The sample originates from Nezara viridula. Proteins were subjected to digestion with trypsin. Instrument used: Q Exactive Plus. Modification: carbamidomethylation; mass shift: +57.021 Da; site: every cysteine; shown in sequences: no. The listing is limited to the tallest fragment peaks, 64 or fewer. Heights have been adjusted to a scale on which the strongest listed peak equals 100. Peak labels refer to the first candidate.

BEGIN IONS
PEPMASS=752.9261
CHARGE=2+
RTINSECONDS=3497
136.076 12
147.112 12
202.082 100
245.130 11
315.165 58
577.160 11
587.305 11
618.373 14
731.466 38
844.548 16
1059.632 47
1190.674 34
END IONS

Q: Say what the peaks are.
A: 147.112 = y1+ | 618.373 = y6+ | 731.466 = y7+ | 844.548 = y8+ | 1059.632 = y10+ | 1190.674 = y11+ | 202.082 = b2+ | 315.165 = b3+ | 245.130 = int(LM)

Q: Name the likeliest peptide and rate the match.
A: SNLMNTILSVATIK
Certainty: near certain, 99%

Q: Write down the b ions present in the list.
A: b2 and b3.

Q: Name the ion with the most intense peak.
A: m/z 202.082 is identified as b2+, representing the first 2 residues (SN), charge 1+.

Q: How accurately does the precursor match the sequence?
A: Calculated m/z: 752.9238; error: +3.0 ppm.